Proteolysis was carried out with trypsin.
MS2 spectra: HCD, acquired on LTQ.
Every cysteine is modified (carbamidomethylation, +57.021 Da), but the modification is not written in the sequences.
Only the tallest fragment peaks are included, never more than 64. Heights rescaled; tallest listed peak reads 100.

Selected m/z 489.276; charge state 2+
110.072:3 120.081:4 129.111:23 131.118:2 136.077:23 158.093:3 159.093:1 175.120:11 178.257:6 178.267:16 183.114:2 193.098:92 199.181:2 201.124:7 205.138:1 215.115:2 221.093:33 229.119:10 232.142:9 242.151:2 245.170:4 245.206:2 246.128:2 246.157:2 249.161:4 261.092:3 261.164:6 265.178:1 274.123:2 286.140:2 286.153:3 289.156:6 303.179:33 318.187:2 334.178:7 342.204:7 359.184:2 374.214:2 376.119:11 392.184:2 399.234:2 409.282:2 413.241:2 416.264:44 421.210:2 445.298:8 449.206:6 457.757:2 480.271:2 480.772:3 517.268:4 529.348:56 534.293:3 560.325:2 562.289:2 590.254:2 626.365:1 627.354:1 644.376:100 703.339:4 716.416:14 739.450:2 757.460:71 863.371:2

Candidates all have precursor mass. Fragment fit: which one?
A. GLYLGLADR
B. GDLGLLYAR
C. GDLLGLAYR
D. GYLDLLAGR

Answer: D
The b and y ions that match come to 3 for A, 3 for B, 2 for C and 12 for D.

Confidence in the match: 0.99
Peak labels: y(1) +R = 175.120, y(2) +G = 232.142, y(3) +A = 303.179, y(4) +L = 416.264, y(5) +L = 529.348, y(5)^2 = 265.178, y(6) +D = 644.376, y(7) +L = 757.460, b(2) +GY = 221.093, b(3) +L = 334.178, b(4) +D = 449.206, b(5) +L = 562.289, y(1)-NH3 = 158.093, y(2)-NH3 = 215.115, y(3)-NH3 = 286.153, y(4)-NH3 = 399.234, y(6)-H2O = 626.365, y(6)-NH3 = 627.354, y(7)-H2O = 739.450, a(2) = 193.098, a(4) = 421.210, a(5) = 534.293, precursor-H2O^2 = 480.271, internal LD-CO = 201.124, internal LD = 229.119, internal LAG = 242.151, internal LDL = 342.204, internal YLD = 392.184, internal DLLA = 413.241, Imm-Y = 136.077, precursor-H2O^2 iso1 = 480.772